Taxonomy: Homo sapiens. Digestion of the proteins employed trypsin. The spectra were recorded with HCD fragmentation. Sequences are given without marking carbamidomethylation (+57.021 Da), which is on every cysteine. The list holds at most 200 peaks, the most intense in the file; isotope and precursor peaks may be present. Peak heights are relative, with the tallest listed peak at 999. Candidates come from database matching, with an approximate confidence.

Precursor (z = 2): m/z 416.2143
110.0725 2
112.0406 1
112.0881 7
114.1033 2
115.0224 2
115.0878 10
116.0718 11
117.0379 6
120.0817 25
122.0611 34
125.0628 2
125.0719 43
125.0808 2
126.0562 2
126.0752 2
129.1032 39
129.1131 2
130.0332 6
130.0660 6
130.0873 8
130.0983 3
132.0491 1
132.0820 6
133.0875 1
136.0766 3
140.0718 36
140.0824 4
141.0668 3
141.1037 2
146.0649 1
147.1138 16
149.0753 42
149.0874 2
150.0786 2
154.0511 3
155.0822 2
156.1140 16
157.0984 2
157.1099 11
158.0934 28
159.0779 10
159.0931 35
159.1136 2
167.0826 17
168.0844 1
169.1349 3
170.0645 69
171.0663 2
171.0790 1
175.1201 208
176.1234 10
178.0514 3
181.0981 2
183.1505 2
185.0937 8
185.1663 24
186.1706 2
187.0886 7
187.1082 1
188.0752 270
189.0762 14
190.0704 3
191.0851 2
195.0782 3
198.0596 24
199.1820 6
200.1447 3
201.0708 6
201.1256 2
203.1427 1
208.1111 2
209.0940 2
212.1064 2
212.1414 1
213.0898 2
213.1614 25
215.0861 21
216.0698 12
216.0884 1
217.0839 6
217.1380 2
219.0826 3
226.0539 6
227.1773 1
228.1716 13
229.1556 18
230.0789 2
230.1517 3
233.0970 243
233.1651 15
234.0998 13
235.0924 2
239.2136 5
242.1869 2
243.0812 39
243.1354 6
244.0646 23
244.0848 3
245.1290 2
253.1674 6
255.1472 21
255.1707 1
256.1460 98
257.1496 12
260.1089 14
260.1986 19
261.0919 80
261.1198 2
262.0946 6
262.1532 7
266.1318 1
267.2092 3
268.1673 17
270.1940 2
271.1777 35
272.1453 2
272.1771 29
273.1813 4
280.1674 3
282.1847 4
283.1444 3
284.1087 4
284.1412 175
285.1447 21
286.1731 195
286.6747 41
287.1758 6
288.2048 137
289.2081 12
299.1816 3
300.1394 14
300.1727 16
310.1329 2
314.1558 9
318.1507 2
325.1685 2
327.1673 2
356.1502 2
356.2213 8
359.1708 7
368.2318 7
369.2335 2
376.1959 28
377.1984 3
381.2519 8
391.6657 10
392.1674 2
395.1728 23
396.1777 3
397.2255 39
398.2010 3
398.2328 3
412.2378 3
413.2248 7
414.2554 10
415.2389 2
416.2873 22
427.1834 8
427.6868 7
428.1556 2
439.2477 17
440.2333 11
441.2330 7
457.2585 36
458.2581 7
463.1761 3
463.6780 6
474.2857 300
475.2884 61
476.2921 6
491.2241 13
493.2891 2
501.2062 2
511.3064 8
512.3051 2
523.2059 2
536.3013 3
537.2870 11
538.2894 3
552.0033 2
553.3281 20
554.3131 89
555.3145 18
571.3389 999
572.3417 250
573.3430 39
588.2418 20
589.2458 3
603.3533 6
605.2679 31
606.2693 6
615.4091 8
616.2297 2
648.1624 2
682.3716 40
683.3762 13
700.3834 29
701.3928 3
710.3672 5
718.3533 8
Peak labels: 175.1201 = y1 | 288.2048 = y2 | 474.2857 = y3 | 571.3389 = y4 | 286.1731 = y4^2 | 700.3834 = y5 | 261.0919 = b2 | 157.1099 = y1-18 | 158.0934 = y1-17 | 270.1940 = y2-18 | 271.1777 = y2-17 | 457.2585 = y3-17 | 553.3281 = y4-18 | 554.3131 = y4-17 | 243.0812 = b2-18 | 244.0646 = b2-17 | 233.0970 = a2 | 256.1460 = internal PW-28 | 272.1771 = internal WL-28 | 284.1412 = internal PW | 300.1727 = internal WL | 397.2255 = internal PWL | 112.0881 = imm. R-17 | 129.1131 = imm. R | 159.0931 = imm. W | 176.1234 = y1+i | 234.0998 = a2+i | 244.0848 = b2-18+i | 257.1496 = internal PW-28+i | 262.0946 = b2+i | 273.1813 = internal WL-28+i | 285.1447 = internal PW+i | 286.6747 = y4^2+i | 287.1758 = y4^2+2i | 289.2081 = y2+i | 398.2328 = internal PWL+i | 458.2581 = y3-17+i | 475.2884 = y3+i | 476.2921 = y3+2i | 555.3145 = y4-17+i | 572.3417 = y4+i | 573.3430 = y4+2i | 701.3928 = y5+i
What it could be:
1. MQ(deam)PWLR, 0.99
Calculated monoisotopic mass: 830.4109 Da
Protein's organism: Homo sapiens
Observed mass: 830.414 Da
Order not shown by the fragments: none